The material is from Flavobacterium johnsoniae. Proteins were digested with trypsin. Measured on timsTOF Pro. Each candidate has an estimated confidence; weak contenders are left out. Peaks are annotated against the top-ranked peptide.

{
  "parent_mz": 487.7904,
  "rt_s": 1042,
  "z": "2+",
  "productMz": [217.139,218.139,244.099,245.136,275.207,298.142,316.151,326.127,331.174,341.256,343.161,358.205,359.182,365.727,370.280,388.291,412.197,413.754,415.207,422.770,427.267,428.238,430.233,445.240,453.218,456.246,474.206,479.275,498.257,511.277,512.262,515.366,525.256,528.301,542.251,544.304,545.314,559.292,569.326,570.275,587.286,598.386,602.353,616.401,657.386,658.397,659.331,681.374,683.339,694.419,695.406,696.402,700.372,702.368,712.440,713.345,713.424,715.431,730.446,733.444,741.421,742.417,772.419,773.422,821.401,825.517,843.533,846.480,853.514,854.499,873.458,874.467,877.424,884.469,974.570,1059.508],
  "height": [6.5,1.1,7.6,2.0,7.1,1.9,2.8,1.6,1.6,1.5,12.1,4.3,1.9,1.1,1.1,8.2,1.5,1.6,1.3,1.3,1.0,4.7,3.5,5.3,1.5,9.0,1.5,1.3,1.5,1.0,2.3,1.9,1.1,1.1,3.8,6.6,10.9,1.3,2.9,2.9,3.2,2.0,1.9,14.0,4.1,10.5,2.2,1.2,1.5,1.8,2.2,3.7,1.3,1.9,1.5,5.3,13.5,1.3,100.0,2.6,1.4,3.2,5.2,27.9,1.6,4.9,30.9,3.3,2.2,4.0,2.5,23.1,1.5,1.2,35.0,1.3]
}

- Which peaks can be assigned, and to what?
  [(275.21, "y2"), (388.29, "y3"), (616.40, "y5"), (730.45, "y6"), (365.73, "y6²⁺"), (843.53, "y7"), (245.14, "b2"), (587.29, "b5"), (700.37, "b6"), (370.28, "y3-H2O"), (598.39, "y5-H2O"), (712.44, "y6-H2O"), (713.42, "y6-NH3"), (825.52, "y7-H2O"), (413.75, "y7-NH3²⁺"), (683.34, "b6-NH3"), (217.14, "a2"), (331.17, "a3"), (559.29, "a5"), (479.28, "prec-NH3²⁺"), (974.57, "prec"), (341.26, "internal VIK"), (343.16, "internal NEV"), (456.25, "internal INEV")]

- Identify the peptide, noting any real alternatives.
  #1 MINEVIKK, almost certain
Likely co-fragmented peptide: VTDIVSNPK/2 at m/z 486.77, with b3 316.15, y4 445.24, b5 528.30, y7 772.42